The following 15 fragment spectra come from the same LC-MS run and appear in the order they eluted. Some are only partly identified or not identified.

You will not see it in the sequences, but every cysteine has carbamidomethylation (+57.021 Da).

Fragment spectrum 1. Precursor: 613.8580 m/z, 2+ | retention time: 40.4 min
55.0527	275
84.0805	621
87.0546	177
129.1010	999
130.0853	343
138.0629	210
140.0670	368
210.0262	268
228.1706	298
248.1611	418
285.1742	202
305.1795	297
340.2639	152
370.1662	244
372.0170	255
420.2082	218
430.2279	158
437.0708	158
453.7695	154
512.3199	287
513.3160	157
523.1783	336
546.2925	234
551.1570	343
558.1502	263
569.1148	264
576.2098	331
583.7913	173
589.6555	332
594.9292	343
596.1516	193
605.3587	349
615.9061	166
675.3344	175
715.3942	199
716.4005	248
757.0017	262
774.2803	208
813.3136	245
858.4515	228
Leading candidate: KVNGIPVVDGTK
Match confidence: probable, 90%
Peaks accounted for:
55.0527	275	n/a
84.0805	621	K-NH3 immonium
87.0546	177	N immonium
129.1010	999	y1-H2O
130.0853	343	y1-NH3
138.0629	210	n/a
140.0670	368	n/a
210.0262	268	n/a
228.1706	298	b2
248.1611	418	y2
285.1742	202	n/a
305.1795	297	y3
340.2639	152	n/a
370.1662	244	n/a
372.0170	255	n/a
420.2082	218	y4
430.2279	158	n/a
437.0708	158	n/a
453.7695	154	n/a
512.3199	287	b5
513.3160	157	n/a
523.1783	336	n/a
546.2925	234	n/a
551.1570	343	n/a
558.1502	263	n/a
569.1148	264	n/a
576.2098	331	n/a
583.7913	173	n/a
589.6555	332	n/a
594.9292	343	n/a
596.1516	193	n/a
605.3587	349	n/a
615.9061	166	n/a
675.3344	175	n/a
715.3942	199	y7
716.4005	248	n/a
757.0017	262	n/a
774.2803	208	n/a
813.3136	245	n/a
858.4515	228	n/a

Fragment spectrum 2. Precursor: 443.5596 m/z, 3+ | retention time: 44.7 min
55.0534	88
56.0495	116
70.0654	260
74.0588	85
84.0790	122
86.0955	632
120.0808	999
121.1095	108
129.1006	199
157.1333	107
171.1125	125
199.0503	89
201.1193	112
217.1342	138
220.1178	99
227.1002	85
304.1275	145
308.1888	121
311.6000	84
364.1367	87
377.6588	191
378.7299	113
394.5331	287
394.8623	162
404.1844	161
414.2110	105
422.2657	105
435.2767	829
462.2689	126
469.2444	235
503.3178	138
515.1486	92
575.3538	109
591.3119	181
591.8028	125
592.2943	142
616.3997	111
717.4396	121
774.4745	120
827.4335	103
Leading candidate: FPEQHDLSSLR
Match confidence: probable, 90%
Peaks accounted for:
55.0534	88	n/a
56.0495	116	n/a
70.0654	260	P immonium
74.0588	85	n/a
84.0790	122	n/a
86.0955	632	L/I immonium
120.0808	999	F immonium
121.1095	108	n/a
129.1006	199	n/a
157.1333	107	n/a
171.1125	125	n/a
199.0503	89	n/a
201.1193	112	n/a
217.1342	138	a2
220.1178	99	n/a
227.1002	85	n/a
304.1275	145	n/a
308.1888	121	n/a
311.6000	84	n/a
364.1367	87	n/a
377.6588	191	b6 2+
378.7299	113	n/a
394.5331	287	y10 3+
394.8623	162	n/a
404.1844	161	n/a
414.2110	105	n/a
422.2657	105	n/a
435.2767	829	n/a
462.2689	126	y4
469.2444	235	y8-H2O 2+
503.3178	138	n/a
515.1486	92	n/a
575.3538	109	y5
591.3119	181	n/a
591.8028	125	n/a
592.2943	142	n/a
616.3997	111	n/a
717.4396	121	n/a
774.4745	120	n/a
827.4335	103	y7

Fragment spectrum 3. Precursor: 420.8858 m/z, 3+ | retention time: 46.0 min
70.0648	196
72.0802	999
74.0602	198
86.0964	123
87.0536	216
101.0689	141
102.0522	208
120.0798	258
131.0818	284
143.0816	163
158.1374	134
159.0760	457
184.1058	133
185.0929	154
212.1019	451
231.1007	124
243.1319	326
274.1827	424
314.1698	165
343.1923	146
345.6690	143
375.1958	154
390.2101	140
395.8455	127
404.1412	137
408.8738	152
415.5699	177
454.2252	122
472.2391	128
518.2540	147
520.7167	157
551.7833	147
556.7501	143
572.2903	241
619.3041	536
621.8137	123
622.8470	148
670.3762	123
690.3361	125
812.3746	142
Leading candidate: SAALEVATEDVR
Match confidence: secure, 99%
Peaks accounted for:
70.0648	196	n/a
72.0802	999	V immonium
74.0602	198	T immonium
86.0964	123	L/I immonium
87.0536	216	n/a
101.0689	141	n/a
102.0522	208	n/a
120.0798	258	n/a
131.0818	284	a2
143.0816	163	int(AA)
158.1374	134	n/a
159.0760	457	b2
184.1058	133	n/a
185.0929	154	n/a
212.1019	451	b3-H2O
231.1007	124	n/a
243.1319	326	int(LE)
274.1827	424	y2
314.1698	165	int(ALE)
343.1923	146	b4
345.6690	143	y6 2+
375.1958	154	n/a
390.2101	140	n/a
395.8455	127	n/a
404.1412	137	n/a
408.8738	152	n/a
415.5699	177	n/a
454.2252	122	b5-H2O
472.2391	128	b5
518.2540	147	y4
520.7167	157	n/a
551.7833	147	y10 2+
556.7501	143	n/a
572.2903	241	n/a
619.3041	536	y5
621.8137	123	n/a
622.8470	148	n/a
670.3762	123	n/a
690.3361	125	y6
812.3746	142	n/a

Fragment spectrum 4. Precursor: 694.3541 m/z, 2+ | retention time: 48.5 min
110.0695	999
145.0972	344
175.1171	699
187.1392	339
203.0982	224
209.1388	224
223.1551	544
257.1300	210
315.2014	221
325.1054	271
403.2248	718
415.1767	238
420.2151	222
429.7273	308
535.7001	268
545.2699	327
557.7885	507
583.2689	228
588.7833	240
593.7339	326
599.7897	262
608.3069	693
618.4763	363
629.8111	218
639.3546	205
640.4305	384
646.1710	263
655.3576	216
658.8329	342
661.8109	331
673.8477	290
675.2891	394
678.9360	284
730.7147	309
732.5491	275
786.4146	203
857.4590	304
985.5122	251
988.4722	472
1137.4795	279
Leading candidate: ATTEQAFHVLDR
Match confidence: secure, 99%
Peaks accounted for:
110.0695	999	H immonium
145.0972	344	a2
175.1171	699	y1
187.1392	339	n/a
203.0982	224	n/a
209.1388	224	n/a
223.1551	544	n/a
257.1300	210	n/a
315.2014	221	n/a
325.1054	271	n/a
403.2248	718	y3
415.1767	238	n/a
420.2151	222	n/a
429.7273	308	n/a
535.7001	268	n/a
545.2699	327	n/a
557.7885	507	y9 2+
583.2689	228	n/a
588.7833	240	n/a
593.7339	326	n/a
599.7897	262	y10-NH3 2+
608.3069	693	y10 2+
618.4763	363	n/a
629.8111	218	n/a
639.3546	205	y5
640.4305	384	n/a
646.1710	263	n/a
655.3576	216	n/a
658.8329	342	y11 2+
661.8109	331	n/a
673.8477	290	n/a
675.2891	394	n/a
678.9360	284	n/a
730.7147	309	n/a
732.5491	275	n/a
786.4146	203	y6
857.4590	304	y7
985.5122	251	y8
988.4722	472	n/a
1137.4795	279	n/a

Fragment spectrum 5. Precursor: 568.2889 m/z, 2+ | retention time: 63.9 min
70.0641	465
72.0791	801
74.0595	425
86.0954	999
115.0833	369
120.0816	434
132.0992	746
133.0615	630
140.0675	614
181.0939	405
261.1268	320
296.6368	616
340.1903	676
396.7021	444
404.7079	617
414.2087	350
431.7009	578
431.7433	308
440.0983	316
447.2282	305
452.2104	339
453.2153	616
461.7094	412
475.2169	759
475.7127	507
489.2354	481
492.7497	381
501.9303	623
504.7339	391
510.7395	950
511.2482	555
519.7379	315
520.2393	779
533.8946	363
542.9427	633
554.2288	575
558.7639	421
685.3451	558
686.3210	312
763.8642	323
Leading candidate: RQEQLDSFL
Match confidence: uncertain, 60%
Peaks accounted for:
70.0641	465	n/a
72.0791	801	n/a
74.0595	425	n/a
86.0954	999	L/I immonium
115.0833	369	n/a
120.0816	434	F immonium
132.0992	746	n/a
133.0615	630	n/a
140.0675	614	n/a
181.0939	405	n/a
261.1268	320	n/a
296.6368	616	n/a
340.1903	676	n/a
396.7021	444	n/a
404.7079	617	n/a
414.2087	350	b3
431.7009	578	n/a
431.7433	308	n/a
440.0983	316	n/a
447.2282	305	n/a
452.2104	339	n/a
453.2153	616	n/a
461.7094	412	n/a
475.2169	759	n/a
475.7127	507	n/a
489.2354	481	n/a
492.7497	381	n/a
501.9303	623	n/a
504.7339	391	n/a
510.7395	950	n/a
511.2482	555	n/a
519.7379	315	n/a
520.2393	779	n/a
533.8946	363	n/a
542.9427	633	n/a
554.2288	575	n/a
558.7639	421	n/a
685.3451	558	n/a
686.3210	312	n/a
763.8642	323	n/a

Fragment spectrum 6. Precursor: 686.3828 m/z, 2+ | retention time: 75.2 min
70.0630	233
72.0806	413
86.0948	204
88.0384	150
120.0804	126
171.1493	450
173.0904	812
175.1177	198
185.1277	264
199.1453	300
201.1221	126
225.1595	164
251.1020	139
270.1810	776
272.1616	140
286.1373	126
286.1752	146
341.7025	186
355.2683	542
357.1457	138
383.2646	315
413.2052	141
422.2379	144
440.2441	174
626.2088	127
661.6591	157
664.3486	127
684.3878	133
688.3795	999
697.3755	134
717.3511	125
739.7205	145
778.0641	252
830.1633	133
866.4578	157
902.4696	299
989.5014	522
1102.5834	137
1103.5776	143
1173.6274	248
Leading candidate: VVALSDVPVMSVR
Match confidence: probable, 90%
Peaks accounted for:
70.0630	233	P immonium
72.0806	413	V immonium
86.0948	204	L/I immonium
88.0384	150	D immonium
120.0804	126	n/a
171.1493	450	a2
173.0904	812	n/a
175.1177	198	y1
185.1277	264	int(AL)
199.1453	300	b2
201.1221	126	int(LS)
225.1595	164	n/a
251.1020	139	n/a
270.1810	776	b3
272.1616	140	int(ALS)
286.1373	126	n/a
286.1752	146	n/a
341.7025	186	n/a
355.2683	542	a4
357.1457	138	n/a
383.2646	315	b4
413.2052	141	n/a
422.2379	144	n/a
440.2441	174	n/a
626.2088	127	n/a
661.6591	157	n/a
664.3486	127	n/a
684.3878	133	b7
688.3795	999	y6
697.3755	134	n/a
717.3511	125	n/a
739.7205	145	n/a
778.0641	252	n/a
830.1633	133	n/a
866.4578	157	n/a
902.4696	299	y8
989.5014	522	y9
1102.5834	137	y10
1103.5776	143	y10 isotope
1173.6274	248	y11

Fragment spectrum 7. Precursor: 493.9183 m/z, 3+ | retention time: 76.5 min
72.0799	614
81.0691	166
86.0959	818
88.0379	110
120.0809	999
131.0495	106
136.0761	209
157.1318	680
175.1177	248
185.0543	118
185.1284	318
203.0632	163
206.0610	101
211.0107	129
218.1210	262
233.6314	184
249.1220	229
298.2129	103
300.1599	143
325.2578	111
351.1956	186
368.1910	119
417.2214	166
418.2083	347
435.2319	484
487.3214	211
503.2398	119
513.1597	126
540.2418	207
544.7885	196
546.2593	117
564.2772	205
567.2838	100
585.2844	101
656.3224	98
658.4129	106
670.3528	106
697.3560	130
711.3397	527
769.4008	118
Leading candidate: ALLADDAVFEPYR
Match confidence: probable, 90%
Peaks accounted for:
72.0799	614	V immonium
81.0691	166	n/a
86.0959	818	L/I immonium
88.0379	110	D immonium
120.0809	999	F immonium
131.0495	106	n/a
136.0761	209	Y immonium
157.1318	680	a2
175.1177	248	y1
185.0543	118	n/a
185.1284	318	b2
203.0632	163	n/a
206.0610	101	n/a
211.0107	129	n/a
218.1210	262	y3 2+
233.6314	184	n/a
249.1220	229	n/a
298.2129	103	b3
300.1599	143	n/a
325.2578	111	n/a
351.1956	186	n/a
368.1910	119	n/a
417.2214	166	y3-H2O
418.2083	347	y3-NH3
435.2319	484	y3
487.3214	211	n/a
503.2398	119	n/a
513.1597	126	n/a
540.2418	207	n/a
544.7885	196	n/a
546.2593	117	y4-H2O
564.2772	205	y4
567.2838	100	n/a
585.2844	101	n/a
656.3224	98	n/a
658.4129	106	n/a
670.3528	106	b7
697.3560	130	n/a
711.3397	527	y5
769.4008	118	b8

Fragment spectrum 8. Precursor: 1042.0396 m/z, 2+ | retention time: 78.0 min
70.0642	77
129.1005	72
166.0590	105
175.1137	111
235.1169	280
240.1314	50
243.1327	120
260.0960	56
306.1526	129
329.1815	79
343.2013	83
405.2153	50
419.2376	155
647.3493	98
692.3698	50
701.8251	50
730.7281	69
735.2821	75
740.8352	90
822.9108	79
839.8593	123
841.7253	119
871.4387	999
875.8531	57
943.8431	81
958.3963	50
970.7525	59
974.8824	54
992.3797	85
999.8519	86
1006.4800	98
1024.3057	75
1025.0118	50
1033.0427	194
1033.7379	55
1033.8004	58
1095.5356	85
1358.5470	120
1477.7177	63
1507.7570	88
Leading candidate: ELVPHALQTSNWTGVQFR
Match confidence: probable, 90%
Peaks accounted for:
70.0642	77	P immonium
129.1005	72	n/a
166.0590	105	n/a
175.1137	111	n/a
235.1169	280	n/a
240.1314	50	n/a
243.1327	120	b2
260.0960	56	n/a
306.1526	129	int(PHA)
329.1815	79	n/a
343.2013	83	n/a
405.2153	50	n/a
419.2376	155	int(PHAL)
647.3493	98	b6
692.3698	50	n/a
701.8251	50	n/a
730.7281	69	n/a
735.2821	75	n/a
740.8352	90	n/a
822.9108	79	y14 2+
839.8593	123	n/a
841.7253	119	n/a
871.4387	999	y15 2+
875.8531	57	n/a
943.8431	81	n/a
958.3963	50	n/a
970.7525	59	n/a
974.8824	54	n/a
992.3797	85	n/a
999.8519	86	n/a
1006.4800	98	n/a
1024.3057	75	n/a
1025.0118	50	n/a
1033.0427	194	n/a
1033.7379	55	n/a
1033.8004	58	n/a
1095.5356	85	n/a
1358.5470	120	n/a
1477.7177	63	n/a
1507.7570	88	y13

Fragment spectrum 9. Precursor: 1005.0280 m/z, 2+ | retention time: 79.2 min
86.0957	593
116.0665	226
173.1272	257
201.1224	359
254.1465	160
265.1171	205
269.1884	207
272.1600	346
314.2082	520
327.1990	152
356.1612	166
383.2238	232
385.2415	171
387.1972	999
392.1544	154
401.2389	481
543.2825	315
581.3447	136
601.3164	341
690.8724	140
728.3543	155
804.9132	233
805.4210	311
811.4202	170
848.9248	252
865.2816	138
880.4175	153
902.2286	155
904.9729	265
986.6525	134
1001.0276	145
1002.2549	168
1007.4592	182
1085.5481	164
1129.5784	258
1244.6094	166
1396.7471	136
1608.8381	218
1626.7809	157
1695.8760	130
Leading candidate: TVISPDPTLSLNEVGVPDR
Match confidence: probable, 90%
Peaks accounted for:
86.0957	593	L/I immonium
116.0665	226	n/a
173.1272	257	a2
201.1224	359	b2
254.1465	160	n/a
265.1171	205	n/a
269.1884	207	n/a
272.1600	346	n/a
314.2082	520	b3
327.1990	152	n/a
356.1612	166	n/a
383.2238	232	b4-H2O
385.2415	171	n/a
387.1972	999	y3
392.1544	154	n/a
401.2389	481	b4
543.2825	315	y5
581.3447	136	n/a
601.3164	341	n/a
690.8724	140	n/a
728.3543	155	n/a
804.9132	233	y15 2+
805.4210	311	y15 2+ isotope
811.4202	170	b8
848.9248	252	n/a
865.2816	138	n/a
880.4175	153	n/a
902.2286	155	n/a
904.9729	265	y17 2+
986.6525	134	n/a
1001.0276	145	n/a
1002.2549	168	n/a
1007.4592	182	n/a
1085.5481	164	y10
1129.5784	258	n/a
1244.6094	166	n/a
1396.7471	136	y13
1608.8381	218	y15
1626.7809	157	n/a
1695.8760	130	y16

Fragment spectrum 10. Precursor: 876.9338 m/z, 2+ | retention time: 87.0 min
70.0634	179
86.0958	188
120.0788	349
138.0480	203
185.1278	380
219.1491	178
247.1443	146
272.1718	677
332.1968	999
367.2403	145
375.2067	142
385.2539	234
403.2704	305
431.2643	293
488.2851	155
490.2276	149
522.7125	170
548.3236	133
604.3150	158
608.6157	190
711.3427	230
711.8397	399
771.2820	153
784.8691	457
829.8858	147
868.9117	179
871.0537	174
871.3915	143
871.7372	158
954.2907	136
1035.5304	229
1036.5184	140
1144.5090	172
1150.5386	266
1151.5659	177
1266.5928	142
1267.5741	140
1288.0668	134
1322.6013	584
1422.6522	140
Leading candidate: IAFVGDDPENFYLPR
Match confidence: secure, 99%
Peaks accounted for:
70.0634	179	P immonium
86.0958	188	L/I immonium
120.0788	349	F immonium
138.0480	203	n/a
185.1278	380	b2
219.1491	178	int(FV-CO)
247.1443	146	int(FV)
272.1718	677	y2
332.1968	999	b3
367.2403	145	n/a
375.2067	142	n/a
385.2539	234	y3
403.2704	305	a4
431.2643	293	b4
488.2851	155	b5
490.2276	149	n/a
522.7125	170	n/a
548.3236	133	y4
604.3150	158	n/a
608.6157	190	n/a
711.3427	230	y12 2+
711.8397	399	n/a
771.2820	153	n/a
784.8691	457	y13 2+
829.8858	147	n/a
868.9117	179	n/a
871.0537	174	n/a
871.3915	143	n/a
871.7372	158	n/a
954.2907	136	n/a
1035.5304	229	y8
1036.5184	140	n/a
1144.5090	172	n/a
1150.5386	266	y9
1151.5659	177	n/a
1266.5928	142	n/a
1267.5741	140	n/a
1288.0668	134	n/a
1322.6013	584	y11
1422.6522	140	n/a

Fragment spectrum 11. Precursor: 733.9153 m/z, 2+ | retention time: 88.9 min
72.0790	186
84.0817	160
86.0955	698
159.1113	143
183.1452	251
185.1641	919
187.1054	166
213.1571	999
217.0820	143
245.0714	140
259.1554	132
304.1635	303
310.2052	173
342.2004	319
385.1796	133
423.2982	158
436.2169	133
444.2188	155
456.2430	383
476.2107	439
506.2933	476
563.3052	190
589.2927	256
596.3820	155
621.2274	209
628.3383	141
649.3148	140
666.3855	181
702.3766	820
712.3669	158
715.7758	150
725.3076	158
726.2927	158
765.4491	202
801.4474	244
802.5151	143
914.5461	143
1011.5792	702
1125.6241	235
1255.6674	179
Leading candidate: LVENPLVLIGDER
Match confidence: secure, 99%
Peaks accounted for:
72.0790	186	V immonium
84.0817	160	n/a
86.0955	698	L/I immonium
159.1113	143	n/a
183.1452	251	n/a
185.1641	919	a2
187.1054	166	n/a
213.1571	999	b2
217.0820	143	n/a
245.0714	140	n/a
259.1554	132	n/a
304.1635	303	y2
310.2052	173	n/a
342.2004	319	b3
385.1796	133	n/a
423.2982	158	int(PLVL)
436.2169	133	n/a
444.2188	155	n/a
456.2430	383	b4
476.2107	439	y4
506.2933	476	y9 2+
563.3052	190	n/a
589.2927	256	y5
596.3820	155	n/a
621.2274	209	n/a
628.3383	141	n/a
649.3148	140	n/a
666.3855	181	b6
702.3766	820	y6
712.3669	158	n/a
715.7758	150	n/a
725.3076	158	n/a
726.2927	158	n/a
765.4491	202	b7
801.4474	244	y7
802.5151	143	n/a
914.5461	143	y8
1011.5792	702	y9
1125.6241	235	y10
1255.6674	179	n/a

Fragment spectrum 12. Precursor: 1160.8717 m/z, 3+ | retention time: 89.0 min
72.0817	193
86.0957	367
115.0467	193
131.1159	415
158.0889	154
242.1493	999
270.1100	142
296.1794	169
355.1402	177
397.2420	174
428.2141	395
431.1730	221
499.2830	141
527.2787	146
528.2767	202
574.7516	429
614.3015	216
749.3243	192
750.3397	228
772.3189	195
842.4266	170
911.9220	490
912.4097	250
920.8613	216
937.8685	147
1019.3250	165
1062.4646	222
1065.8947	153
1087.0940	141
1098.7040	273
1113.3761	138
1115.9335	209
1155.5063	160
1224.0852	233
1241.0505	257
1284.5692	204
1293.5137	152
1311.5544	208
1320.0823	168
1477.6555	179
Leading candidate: LQADVESVASESDLDVPDLSVYYNVHTDEDR
Match confidence: probable, 90%
Peaks accounted for:
72.0817	193	V immonium
86.0957	367	L/I immonium
115.0467	193	n/a
131.1159	415	n/a
158.0889	154	n/a
242.1493	999	b2
270.1100	142	n/a
296.1794	169	n/a
355.1402	177	n/a
397.2420	174	n/a
428.2141	395	b4
431.1730	221	int(DVES)
499.2830	141	a5
527.2787	146	b5
528.2767	202	n/a
574.7516	429	y9 2+
614.3015	216	n/a
749.3243	192	y12 2+
750.3397	228	n/a
772.3189	195	y6
842.4266	170	b8
911.9220	490	y15 2+
912.4097	250	n/a
920.8613	216	n/a
937.8685	147	n/a
1019.3250	165	n/a
1062.4646	222	n/a
1065.8947	153	n/a
1087.0940	141	n/a
1098.7040	273	n/a
1113.3761	138	n/a
1115.9335	209	n/a
1155.5063	160	n/a
1224.0852	233	n/a
1241.0505	257	y21 2+
1284.5692	204	y22 2+
1293.5137	152	n/a
1311.5544	208	y10
1320.0823	168	y23 2+
1477.6555	179	y26 2+

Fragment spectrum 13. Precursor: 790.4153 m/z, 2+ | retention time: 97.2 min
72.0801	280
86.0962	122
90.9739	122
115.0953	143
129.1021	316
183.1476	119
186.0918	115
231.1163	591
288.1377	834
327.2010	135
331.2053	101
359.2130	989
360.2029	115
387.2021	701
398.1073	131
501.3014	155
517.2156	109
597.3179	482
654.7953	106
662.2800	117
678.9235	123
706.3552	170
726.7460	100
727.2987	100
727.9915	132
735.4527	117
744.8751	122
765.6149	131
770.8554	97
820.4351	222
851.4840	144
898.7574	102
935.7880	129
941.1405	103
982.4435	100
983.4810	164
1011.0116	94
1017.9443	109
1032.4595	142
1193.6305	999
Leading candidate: VMGVPLYGFDGLVGR
Match confidence: probable, 90%
Peaks accounted for:
72.0801	280	V immonium
86.0962	122	L/I immonium
90.9739	122	n/a
115.0953	143	n/a
129.1021	316	n/a
183.1476	119	n/a
186.0918	115	n/a
231.1163	591	b2
288.1377	834	b3
327.2010	135	int(GLVG)
331.2053	101	y3
359.2130	989	a4
360.2029	115	n/a
387.2021	701	b4
398.1073	131	n/a
501.3014	155	n/a
517.2156	109	n/a
597.3179	482	y11 2+
654.7953	106	n/a
662.2800	117	n/a
678.9235	123	n/a
706.3552	170	n/a
726.7460	100	n/a
727.2987	100	n/a
727.9915	132	n/a
735.4527	117	n/a
744.8751	122	n/a
765.6149	131	n/a
770.8554	97	n/a
820.4351	222	y8
851.4840	144	n/a
898.7574	102	n/a
935.7880	129	n/a
941.1405	103	n/a
982.4435	100	n/a
983.4810	164	y9
1011.0116	94	n/a
1017.9443	109	n/a
1032.4595	142	n/a
1193.6305	999	y11

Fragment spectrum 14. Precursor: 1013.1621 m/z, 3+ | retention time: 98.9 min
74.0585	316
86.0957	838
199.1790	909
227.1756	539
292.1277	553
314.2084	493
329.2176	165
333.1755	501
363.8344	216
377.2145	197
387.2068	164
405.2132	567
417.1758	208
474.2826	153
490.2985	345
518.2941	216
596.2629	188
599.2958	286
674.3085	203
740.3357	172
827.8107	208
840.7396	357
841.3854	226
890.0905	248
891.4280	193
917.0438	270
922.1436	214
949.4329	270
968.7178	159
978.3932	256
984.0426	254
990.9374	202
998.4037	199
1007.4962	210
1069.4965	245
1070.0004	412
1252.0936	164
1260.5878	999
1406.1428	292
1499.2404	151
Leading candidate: IISGFPDAVIEDPEFTDETRPLFDGEK
Match confidence: uncertain, 60%
Peaks accounted for:
74.0585	316	T immonium
86.0957	838	L/I immonium
199.1790	909	a2
227.1756	539	b2
292.1277	553	int(SGF)
314.2084	493	b3
329.2176	165	n/a
333.1755	501	y3
363.8344	216	n/a
377.2145	197	n/a
387.2068	164	n/a
405.2132	567	int(ISGF)
417.1758	208	int(GFPD)
474.2826	153	n/a
490.2985	345	a5
518.2941	216	b5
596.2629	188	n/a
599.2958	286	n/a
674.3085	203	n/a
740.3357	172	n/a
827.8107	208	n/a
840.7396	357	n/a
841.3854	226	n/a
890.0905	248	n/a
891.4280	193	n/a
917.0438	270	n/a
922.1436	214	n/a
949.4329	270	n/a
968.7178	159	n/a
978.3932	256	n/a
984.0426	254	n/a
990.9374	202	n/a
998.4037	199	n/a
1007.4962	210	precursor-NH3 3+
1069.4965	245	y18 2+
1070.0004	412	y18 2+ isotope
1252.0936	164	y22-NH3 2+
1260.5878	999	y22 2+
1406.1428	292	y25 2+
1499.2404	151	n/a

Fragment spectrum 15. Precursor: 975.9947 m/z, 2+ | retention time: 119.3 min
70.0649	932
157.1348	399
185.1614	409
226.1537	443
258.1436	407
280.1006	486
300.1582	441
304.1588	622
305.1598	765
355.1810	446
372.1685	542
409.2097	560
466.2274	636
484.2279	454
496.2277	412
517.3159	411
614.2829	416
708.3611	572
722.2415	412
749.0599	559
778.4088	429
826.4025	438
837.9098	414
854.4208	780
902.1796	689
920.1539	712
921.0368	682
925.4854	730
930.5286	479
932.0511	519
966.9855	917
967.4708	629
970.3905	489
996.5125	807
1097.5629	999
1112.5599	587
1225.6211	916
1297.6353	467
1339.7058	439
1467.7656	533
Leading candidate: GPVTEELQTAFFDLVER
Match confidence: probable, 90%
Peaks accounted for:
70.0649	932	P immonium
157.1348	399	n/a
185.1614	409	n/a
226.1537	443	a3
258.1436	407	n/a
280.1006	486	n/a
300.1582	441	n/a
304.1588	622	y2
305.1598	765	n/a
355.1810	446	n/a
372.1685	542	n/a
409.2097	560	n/a
466.2274	636	b5-H2O
484.2279	454	n/a
496.2277	412	n/a
517.3159	411	n/a
614.2829	416	n/a
708.3611	572	b7-H2O
722.2415	412	n/a
749.0599	559	n/a
778.4088	429	y6
826.4025	438	n/a
837.9098	414	n/a
854.4208	780	b8
902.1796	689	n/a
920.1539	712	n/a
921.0368	682	n/a
925.4854	730	y7
930.5286	479	n/a
932.0511	519	n/a
966.9855	917	precursor-H2O 2+
967.4708	629	precursor-NH3 2+
970.3905	489	n/a
996.5125	807	y8
1097.5629	999	y9
1112.5599	587	n/a
1225.6211	916	y10
1297.6353	467	n/a
1339.7058	439	n/a
1467.7656	533	y12

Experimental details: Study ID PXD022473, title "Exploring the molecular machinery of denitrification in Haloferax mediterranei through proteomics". The sample was taken from Haloferax mediterranei ATCC 33500. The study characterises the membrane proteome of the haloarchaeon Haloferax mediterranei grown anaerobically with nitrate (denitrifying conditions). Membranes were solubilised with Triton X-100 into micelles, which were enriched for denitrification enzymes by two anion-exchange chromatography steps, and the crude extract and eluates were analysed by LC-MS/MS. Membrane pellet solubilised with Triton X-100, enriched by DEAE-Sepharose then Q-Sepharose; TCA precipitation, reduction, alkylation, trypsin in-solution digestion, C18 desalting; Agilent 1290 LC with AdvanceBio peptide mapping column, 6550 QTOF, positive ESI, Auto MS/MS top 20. Sample conditions: strain: R-4 (ATCC 33500); material: membrane fraction (detergent micelles); genotype: wild type; treatment: anaerobic with 50 mM nitrate (denitrifying); time: 6 days anaerobic incubation; medium: 20% salt water with 0.5% yeast extract; extract: Triton X-100 solubilised membrane proteins; method: reversed-phase peptide LC, positive ESI QTOF, Auto MS/MS. Digestion enzyme: trypsin. Fragmentation = CID.